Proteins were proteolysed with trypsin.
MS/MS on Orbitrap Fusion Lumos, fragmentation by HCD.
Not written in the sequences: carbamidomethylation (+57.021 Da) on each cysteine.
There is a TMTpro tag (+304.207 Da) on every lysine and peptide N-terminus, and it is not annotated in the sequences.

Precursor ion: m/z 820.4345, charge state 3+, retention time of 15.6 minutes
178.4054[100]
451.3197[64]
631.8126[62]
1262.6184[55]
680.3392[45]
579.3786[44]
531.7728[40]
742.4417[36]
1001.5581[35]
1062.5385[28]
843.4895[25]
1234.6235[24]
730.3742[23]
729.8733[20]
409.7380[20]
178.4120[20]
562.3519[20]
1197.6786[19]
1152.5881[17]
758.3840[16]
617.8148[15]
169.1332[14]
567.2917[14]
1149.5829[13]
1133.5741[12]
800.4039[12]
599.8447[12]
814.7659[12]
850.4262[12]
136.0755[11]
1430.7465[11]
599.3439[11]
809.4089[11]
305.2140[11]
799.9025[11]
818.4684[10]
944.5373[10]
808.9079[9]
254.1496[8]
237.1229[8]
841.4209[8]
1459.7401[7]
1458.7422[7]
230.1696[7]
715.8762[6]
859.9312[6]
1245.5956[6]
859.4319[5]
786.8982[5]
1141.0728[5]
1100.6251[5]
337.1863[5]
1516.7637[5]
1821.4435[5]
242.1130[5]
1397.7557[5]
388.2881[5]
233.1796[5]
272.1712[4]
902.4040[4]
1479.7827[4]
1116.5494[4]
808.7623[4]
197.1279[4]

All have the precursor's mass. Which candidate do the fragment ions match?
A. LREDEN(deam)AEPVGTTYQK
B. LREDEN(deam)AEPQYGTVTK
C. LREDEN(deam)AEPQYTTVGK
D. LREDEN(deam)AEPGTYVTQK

Best fit: A
Matched b and y ions per candidate: 24 for A, 14 for B, 14 for C and 15 for D.

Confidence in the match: near certain, 98%
Peak annotations:
m/z 451.32: y1
m/z 631.81: b8++
m/z 1262.62: b8
m/z 680.34: b9++
m/z 579.38: y2
m/z 531.77: b6++
m/z 742.44: y3
m/z 1001.56: y6
m/z 1062.54: b6
m/z 843.49: y4
m/z 1234.62: a8
m/z 730.37: b10++ 13C
m/z 729.87: b10++
m/z 409.74: b4++
m/z 562.35: y2-NH3
m/z 1197.68: y8
m/z 758.38: b11++
m/z 169.13: internal PV-CO
m/z 567.29: b7++
m/z 1133.57: b7
m/z 800.40: b12-H2O++ 13C
m/z 599.84: y8++ 13C
m/z 814.77: p-NH3+++
m/z 850.43: b13-H2O++
m/z 136.08: immonium Y
m/z 1430.75: a10
m/z 599.34: y8++
m/z 809.41: b12++ 13C
m/z 305.21: cleaved tag
m/z 799.90: b12-H2O++
m/z 818.47: b4
m/z 944.54: y5
m/z 808.91: b12++
m/z 254.15: internal PVG
m/z 1459.74: b10 13C
m/z 1458.74: b10
m/z 859.93: b13++ 13C
m/z 1245.60: b8-NH3
m/z 859.43: b13++
m/z 1100.63: y7
m/z 1397.76: y10
m/z 1116.55: b7-NH3
m/z 197.13: internal PV